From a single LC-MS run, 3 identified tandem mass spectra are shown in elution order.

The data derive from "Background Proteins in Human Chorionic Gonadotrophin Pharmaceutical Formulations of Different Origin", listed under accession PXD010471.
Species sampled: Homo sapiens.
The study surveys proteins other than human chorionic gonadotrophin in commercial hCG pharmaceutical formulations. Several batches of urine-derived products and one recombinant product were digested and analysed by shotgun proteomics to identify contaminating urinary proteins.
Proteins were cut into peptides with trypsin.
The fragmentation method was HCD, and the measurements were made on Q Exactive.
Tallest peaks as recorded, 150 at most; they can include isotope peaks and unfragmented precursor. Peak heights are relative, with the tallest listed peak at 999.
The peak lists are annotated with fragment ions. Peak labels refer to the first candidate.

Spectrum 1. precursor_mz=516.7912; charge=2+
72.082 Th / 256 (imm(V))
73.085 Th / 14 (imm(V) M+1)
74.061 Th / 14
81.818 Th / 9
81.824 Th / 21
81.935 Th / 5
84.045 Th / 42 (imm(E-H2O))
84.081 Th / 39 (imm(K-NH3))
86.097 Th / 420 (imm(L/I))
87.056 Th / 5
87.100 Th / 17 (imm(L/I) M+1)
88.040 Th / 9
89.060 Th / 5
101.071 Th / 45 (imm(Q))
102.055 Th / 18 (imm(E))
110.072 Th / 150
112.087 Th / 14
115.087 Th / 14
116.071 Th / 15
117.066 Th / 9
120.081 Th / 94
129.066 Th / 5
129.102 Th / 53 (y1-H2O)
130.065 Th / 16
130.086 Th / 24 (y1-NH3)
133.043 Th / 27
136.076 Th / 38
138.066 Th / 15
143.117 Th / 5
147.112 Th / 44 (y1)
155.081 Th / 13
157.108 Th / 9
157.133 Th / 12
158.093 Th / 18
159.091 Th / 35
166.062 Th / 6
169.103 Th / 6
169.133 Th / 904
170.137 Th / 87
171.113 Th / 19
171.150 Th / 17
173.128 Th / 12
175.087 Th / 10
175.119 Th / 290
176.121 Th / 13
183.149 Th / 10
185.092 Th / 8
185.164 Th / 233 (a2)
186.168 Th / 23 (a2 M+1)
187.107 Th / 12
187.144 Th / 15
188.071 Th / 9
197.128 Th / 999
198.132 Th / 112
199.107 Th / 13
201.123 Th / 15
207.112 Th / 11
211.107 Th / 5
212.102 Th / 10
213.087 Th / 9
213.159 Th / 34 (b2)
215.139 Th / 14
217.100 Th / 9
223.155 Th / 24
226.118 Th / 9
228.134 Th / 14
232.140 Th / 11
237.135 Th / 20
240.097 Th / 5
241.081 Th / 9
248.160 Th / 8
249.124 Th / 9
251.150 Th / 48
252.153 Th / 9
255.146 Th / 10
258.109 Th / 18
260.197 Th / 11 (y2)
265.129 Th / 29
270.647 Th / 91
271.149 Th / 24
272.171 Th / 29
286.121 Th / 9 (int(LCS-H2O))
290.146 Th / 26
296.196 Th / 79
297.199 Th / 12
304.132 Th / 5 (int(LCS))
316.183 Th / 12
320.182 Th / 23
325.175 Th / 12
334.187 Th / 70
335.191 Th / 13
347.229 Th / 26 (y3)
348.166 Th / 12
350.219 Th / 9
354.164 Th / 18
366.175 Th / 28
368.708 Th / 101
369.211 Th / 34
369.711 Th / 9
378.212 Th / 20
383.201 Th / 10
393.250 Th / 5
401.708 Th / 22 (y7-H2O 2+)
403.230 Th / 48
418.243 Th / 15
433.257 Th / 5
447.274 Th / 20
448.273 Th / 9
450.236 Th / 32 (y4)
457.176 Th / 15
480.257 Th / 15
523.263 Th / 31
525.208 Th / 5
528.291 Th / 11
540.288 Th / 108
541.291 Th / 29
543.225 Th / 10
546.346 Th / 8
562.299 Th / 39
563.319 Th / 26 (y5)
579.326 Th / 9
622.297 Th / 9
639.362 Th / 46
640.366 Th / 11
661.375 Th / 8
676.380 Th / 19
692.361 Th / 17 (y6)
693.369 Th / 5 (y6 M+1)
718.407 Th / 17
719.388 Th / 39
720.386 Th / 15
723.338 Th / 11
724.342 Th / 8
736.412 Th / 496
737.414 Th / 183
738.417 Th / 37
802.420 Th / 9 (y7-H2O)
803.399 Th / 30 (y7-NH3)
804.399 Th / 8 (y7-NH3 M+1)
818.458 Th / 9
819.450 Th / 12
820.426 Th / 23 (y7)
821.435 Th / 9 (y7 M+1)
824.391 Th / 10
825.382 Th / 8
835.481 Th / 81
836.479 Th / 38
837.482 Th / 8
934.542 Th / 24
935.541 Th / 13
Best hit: LVQELCSLK
Reliability: 0.95
Alternative assignments: none found
Modified residues: none
Chemical formula: C45H81N11O14S
Calculated monoisotopic mass: 1031.5685 Da
Species: Homo sapiens

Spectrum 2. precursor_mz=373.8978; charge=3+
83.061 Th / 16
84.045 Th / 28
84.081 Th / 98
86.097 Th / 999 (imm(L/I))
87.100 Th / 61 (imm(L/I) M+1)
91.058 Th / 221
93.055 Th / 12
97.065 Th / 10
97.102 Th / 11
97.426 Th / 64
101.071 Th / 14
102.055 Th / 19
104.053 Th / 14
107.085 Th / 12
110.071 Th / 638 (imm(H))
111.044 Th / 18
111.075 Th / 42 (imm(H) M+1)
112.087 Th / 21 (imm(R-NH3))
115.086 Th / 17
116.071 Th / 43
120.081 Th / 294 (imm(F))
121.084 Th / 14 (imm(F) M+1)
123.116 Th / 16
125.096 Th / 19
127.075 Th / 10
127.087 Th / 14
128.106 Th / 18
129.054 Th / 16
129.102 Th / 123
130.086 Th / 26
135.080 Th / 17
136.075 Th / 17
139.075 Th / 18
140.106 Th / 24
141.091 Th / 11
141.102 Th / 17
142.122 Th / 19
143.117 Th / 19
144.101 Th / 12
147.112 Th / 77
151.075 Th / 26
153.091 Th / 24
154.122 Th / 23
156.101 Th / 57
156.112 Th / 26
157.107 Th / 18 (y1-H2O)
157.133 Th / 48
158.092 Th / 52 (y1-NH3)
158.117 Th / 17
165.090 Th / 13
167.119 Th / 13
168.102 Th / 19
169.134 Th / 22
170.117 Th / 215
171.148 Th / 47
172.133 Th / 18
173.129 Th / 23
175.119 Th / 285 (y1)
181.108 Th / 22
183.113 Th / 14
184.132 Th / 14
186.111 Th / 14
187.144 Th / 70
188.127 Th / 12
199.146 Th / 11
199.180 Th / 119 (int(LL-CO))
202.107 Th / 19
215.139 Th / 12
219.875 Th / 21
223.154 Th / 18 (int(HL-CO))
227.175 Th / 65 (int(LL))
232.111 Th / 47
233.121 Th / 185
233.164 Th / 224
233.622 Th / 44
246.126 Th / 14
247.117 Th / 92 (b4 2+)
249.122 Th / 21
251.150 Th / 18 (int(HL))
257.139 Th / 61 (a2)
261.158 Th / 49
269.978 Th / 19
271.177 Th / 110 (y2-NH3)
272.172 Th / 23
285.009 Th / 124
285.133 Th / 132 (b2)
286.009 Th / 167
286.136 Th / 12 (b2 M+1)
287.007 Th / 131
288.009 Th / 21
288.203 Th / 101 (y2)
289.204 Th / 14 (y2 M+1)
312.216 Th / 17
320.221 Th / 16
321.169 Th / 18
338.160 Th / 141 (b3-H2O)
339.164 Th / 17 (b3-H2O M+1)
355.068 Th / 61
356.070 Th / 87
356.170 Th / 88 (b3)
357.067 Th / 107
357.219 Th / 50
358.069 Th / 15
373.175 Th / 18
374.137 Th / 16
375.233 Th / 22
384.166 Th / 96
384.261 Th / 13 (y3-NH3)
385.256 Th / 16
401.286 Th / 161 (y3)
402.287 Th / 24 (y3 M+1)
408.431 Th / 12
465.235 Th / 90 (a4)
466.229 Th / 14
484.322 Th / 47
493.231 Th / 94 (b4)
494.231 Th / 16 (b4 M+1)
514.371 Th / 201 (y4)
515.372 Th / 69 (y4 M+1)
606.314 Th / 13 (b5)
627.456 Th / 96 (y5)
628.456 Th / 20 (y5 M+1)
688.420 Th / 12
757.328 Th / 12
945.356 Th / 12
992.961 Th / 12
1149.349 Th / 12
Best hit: HFAHLLILR
Reliability: 0.99
Alternative assignments: none found
Modified residues: none
Chemical formula: C54H86N16O10
Calculated monoisotopic mass: 1118.6713 Da
Species: Homo sapiens

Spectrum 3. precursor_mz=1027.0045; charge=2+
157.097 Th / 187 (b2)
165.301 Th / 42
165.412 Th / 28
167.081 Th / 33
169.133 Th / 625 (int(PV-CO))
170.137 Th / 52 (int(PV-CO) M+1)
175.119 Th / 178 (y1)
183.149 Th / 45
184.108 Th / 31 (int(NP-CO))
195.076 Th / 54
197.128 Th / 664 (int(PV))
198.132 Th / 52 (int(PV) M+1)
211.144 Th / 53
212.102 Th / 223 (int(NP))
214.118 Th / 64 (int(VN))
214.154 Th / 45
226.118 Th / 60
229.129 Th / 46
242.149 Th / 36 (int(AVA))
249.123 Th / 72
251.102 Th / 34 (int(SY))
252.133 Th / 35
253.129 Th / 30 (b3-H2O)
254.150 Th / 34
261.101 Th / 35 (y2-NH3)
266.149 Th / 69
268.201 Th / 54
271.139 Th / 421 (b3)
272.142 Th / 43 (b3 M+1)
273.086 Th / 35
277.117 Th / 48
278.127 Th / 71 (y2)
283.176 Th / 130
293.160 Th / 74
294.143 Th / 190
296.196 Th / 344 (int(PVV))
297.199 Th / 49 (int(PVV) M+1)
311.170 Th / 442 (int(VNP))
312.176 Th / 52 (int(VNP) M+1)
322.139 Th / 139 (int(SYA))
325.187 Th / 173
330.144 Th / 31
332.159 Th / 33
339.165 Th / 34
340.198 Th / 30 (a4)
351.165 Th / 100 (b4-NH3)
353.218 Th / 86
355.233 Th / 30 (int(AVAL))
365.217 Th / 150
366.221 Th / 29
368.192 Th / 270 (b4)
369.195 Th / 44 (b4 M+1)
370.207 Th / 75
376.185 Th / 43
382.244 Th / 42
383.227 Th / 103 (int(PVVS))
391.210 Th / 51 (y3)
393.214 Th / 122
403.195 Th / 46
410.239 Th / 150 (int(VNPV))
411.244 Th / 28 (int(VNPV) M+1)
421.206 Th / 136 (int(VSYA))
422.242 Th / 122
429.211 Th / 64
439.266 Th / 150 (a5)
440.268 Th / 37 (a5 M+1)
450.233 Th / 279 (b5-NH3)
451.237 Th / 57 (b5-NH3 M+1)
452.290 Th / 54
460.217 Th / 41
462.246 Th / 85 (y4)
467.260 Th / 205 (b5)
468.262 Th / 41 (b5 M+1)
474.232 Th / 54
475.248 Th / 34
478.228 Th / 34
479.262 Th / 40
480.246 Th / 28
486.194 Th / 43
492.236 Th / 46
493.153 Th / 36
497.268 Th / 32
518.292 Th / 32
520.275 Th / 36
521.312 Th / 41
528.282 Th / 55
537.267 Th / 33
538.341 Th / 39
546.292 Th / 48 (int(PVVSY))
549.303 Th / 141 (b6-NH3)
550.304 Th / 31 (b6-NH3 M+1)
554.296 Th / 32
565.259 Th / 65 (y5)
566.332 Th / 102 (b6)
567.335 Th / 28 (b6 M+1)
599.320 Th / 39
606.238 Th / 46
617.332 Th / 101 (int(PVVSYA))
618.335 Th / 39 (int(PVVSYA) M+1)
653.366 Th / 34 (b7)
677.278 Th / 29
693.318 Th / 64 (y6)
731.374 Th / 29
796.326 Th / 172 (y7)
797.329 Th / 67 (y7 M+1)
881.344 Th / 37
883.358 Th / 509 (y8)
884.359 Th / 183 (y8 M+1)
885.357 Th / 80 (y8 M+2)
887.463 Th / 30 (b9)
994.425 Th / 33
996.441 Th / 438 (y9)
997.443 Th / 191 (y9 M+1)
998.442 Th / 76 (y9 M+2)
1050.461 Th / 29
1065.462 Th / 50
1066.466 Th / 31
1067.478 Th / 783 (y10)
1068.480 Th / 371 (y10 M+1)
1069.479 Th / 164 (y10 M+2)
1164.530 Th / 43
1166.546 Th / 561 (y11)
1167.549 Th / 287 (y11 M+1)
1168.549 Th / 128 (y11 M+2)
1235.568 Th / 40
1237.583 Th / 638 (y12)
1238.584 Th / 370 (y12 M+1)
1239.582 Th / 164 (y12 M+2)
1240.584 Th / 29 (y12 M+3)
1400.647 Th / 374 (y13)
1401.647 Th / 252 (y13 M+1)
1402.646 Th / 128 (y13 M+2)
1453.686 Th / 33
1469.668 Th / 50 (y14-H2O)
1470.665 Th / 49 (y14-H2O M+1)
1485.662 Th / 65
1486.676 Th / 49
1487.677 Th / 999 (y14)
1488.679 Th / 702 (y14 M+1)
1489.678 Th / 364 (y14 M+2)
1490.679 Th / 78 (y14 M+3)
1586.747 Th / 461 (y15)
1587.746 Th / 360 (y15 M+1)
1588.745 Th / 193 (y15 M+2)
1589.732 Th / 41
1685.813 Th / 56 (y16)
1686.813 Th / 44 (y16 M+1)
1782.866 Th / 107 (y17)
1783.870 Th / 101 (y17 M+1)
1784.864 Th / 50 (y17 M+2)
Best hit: GVNPVVSYAVALSCQCALCR
Reliability: 0.99
Alternative assignments: none found
Modified residues: none
Chemical formula: C87H145N25O26S3
Calculated monoisotopic mass: 2051.9955 Da